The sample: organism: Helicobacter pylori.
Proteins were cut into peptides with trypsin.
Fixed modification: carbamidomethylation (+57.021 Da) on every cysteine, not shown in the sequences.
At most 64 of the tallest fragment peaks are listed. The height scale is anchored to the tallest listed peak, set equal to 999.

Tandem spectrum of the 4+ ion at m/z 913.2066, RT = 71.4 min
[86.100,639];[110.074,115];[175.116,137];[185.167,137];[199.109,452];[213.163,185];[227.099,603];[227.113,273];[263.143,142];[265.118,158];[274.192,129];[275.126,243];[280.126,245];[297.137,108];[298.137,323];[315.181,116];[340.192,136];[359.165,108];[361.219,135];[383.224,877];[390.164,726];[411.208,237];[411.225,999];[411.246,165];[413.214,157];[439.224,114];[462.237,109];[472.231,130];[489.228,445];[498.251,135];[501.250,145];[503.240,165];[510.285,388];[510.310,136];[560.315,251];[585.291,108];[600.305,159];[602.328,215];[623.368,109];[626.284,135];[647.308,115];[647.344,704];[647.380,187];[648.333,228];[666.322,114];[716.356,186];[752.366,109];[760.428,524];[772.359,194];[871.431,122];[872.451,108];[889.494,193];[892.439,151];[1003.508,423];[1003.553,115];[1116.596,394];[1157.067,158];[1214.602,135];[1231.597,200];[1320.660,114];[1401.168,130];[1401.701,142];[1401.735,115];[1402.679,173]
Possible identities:
1. [Gln->pyro-Glu]-QSVIVLPEYVINPFFHHNMGLDLNEISAQSVR | 90%
Modifications: cyclisation to pyroglutamate on the N-terminus
Precursor mass error: -11.7 ppm
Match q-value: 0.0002
Source protein: Carbon-nitrogen hydrolase family protein (RGC53_01745, A0AAW8XDX6)
Organism: Helicobacter pylori
Measured neutral mass: 3648.797 Da
Fragment assignments:
110.074: imm. H
175.116: y1
274.192: y2
280.126: b3-H2O
298.137: b3
361.219: y3
383.224: a4
390.164: int(PEY)
411.225: b4
489.228: int(PEYV)
510.285: b5
560.315: y5
623.368: b6
647.344: y6
716.356: int(PEYVIN)
760.428: y7
872.451: y8-NH3
892.439: y16²⁺
1003.508: y9
1116.596: y10
1214.602: y11-NH3
1401.168: y24²⁺
1401.735: y13